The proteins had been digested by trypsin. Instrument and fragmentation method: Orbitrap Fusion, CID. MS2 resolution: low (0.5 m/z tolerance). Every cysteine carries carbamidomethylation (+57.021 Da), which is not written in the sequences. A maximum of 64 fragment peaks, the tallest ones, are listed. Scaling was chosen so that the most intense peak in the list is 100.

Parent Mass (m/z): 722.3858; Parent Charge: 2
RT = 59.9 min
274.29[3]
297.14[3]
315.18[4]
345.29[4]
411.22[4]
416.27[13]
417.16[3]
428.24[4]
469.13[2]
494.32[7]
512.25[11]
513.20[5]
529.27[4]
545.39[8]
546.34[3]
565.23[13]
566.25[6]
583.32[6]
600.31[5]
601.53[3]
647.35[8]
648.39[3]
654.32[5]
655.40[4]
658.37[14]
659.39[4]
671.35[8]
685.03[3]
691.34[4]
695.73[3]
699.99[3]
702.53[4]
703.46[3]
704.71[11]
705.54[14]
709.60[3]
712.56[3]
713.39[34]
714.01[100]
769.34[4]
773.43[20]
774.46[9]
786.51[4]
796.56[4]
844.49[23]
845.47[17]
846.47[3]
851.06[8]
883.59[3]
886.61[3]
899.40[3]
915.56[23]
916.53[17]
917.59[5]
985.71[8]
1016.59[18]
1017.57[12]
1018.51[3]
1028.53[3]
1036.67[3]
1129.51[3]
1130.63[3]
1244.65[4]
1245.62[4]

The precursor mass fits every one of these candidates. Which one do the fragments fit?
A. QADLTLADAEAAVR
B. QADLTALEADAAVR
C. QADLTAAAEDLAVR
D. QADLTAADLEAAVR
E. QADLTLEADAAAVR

(D)
Matched ions (b and y): 16 for A, 16 for B, 16 for C, 20 for D and 13 for E.

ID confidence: 99%
Peak identities:
274.29 y2+
345.29 y3+
416.27 y4+
545.39 y5+
658.37 y6+
773.43 y7+
844.49 y8+
915.56 y9+
1016.59 y10+
565.23 y11++
1244.65 y12+
315.18 b3+
428.24 b4+
529.27 b5+
600.31 b6+
671.35 b7+
786.51 b8+
899.40 b9+
1028.53 b10+
297.14 b3-H2O+
411.22 b4-NH3+
512.25 b5-NH3+
583.32 b6-NH3+
654.32 b7-NH3+
769.34 b8-NH3+
713.39 prec-H2O++
417.16 y4+ isotope
513.20 b5-NH3+ isotope
546.34 y5+ isotope
659.39 y6+ isotope
774.46 y7+ isotope
916.53 y9+ isotope
1017.57 y10+ isotope